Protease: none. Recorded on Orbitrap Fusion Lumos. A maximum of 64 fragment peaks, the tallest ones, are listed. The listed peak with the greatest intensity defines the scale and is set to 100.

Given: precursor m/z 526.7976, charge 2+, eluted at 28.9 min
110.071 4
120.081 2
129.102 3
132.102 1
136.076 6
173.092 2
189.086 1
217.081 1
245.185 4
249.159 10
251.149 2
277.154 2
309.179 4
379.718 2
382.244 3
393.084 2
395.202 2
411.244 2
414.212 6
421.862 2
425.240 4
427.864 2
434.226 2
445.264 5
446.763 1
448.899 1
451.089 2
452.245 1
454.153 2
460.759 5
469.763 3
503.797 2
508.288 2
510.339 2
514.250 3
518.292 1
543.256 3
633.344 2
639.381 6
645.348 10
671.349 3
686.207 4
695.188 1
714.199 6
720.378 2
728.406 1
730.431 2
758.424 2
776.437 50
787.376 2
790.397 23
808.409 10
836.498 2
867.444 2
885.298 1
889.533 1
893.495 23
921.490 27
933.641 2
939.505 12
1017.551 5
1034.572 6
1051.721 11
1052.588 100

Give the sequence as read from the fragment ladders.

The precursor, m/z 526.7976 with charge state 2+, has neutral mass 1051.581 Da.

y series | from C-terminus | start H2O + H+ (19.018):
y1 132.102: +113.084 = L/I
y2 245.185: +113.083 = L/I
y3 382.244: +137.059 = H
y4 510.339: +128.095 = K
y5 639.381: +129.042 = E
y6 776.437: +137.056 = H
Difference between MH+ and the last y ion: 276.15 = a gap that may be L/I + Y (this step gives no order)

b series, read from the N-terminus, starting from a proton (1.007):
b2 277.154: +276.147 = a gap that may be L/I + Y (this step gives no order)
b3 414.212: +137.058 = H
b4 543.256: +129.044 = E
b5 671.349: +128.093 = K
b6 808.409: +137.060 = H
b7 921.490: +113.081 = L/I
Subtracting water and the last b ion from MH+: 113.09 = L/I

What the steps support is (276.147 Da)HEKHLL; they leave the rest open. L = Leu or Ile.

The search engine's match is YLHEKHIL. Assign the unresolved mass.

276.147 = YL (calculated 276.147)
Calculated mass 1051.581 Da; observed 1051.581 Da.

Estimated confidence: 0.99
Fragment assignments: immonium H 110.071, y1 132.102, immonium Y 136.076, y2 245.185, a2 249.159, internal LH 251.149, b2 277.154, y6-H2O++ 379.718, y3 382.244, internal HEK 395.202, b3 414.212, y7++ 445.264, b7-H2O++ 452.245, internal LHEK 508.288, y4 510.339, b4 543.256, y5 639.381, b5 671.349, y6-H2O 758.424, y6 776.437, b6-H2O 790.397, b6 808.409, a7 893.495, b7 921.490, precursor 1052.588